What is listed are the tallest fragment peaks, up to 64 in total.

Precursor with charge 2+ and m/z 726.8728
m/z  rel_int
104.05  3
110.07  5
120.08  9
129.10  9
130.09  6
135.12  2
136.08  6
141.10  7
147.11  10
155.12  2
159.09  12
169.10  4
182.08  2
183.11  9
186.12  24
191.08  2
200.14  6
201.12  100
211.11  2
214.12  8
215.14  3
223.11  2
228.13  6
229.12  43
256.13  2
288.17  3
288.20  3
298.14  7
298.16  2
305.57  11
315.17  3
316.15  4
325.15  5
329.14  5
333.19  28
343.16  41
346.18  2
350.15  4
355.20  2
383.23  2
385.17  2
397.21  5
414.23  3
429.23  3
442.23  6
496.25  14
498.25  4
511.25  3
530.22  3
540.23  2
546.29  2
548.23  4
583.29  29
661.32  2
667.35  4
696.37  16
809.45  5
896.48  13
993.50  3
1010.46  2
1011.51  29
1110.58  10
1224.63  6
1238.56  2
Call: DLNVDSIISYWK
Probability: 99%
Formula: C67H101N15O21; Theoretical neutral mass: 1451.7296 Da; Error: +1.0 ppm; Matched intensity: 81%; Bonds covered: 10 of 11; Protein's organism: Mus musculus; Specificity: one end was not made by the enzyme; Residues whose order the peaks leave open: D1-L2
Fragment matches: 147.11 (y1), 333.19 (y2), 496.25 (y3), 583.29 (y4), 696.37 (y5), 809.45 (y6), 896.48 (y7), 1011.51 (y8), 1110.58 (y9), 1224.63 (y10), 229.12 (b2), 343.16 (b3), 442.23 (b4), 129.10 (y1-H2O), 130.09 (y1-NH3), 993.50 (y8-H2O), 211.11 (b2-H2O), 325.15 (b3-H2O), 540.23 (b5-NH3), 201.12 (a2), 315.17 (a3), 414.23 (a4), 186.12 (int NV-CO), 200.14 (int LN-CO), 214.12 (int NV), 228.13 (int LN), 298.14 (int DSI-H2O), 316.15 (int DSI), 329.14 (int NVD), 350.15 (int YW), 429.23 (int DSII), 136.08 (immonium Y), 159.09 (immonium W)

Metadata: Taxonomy: Mus musculus. Sample details: treatment: pulsed SILAC heavy lysine diet. Proteins were proteolysed with trypsin. Fragmentation: HCD.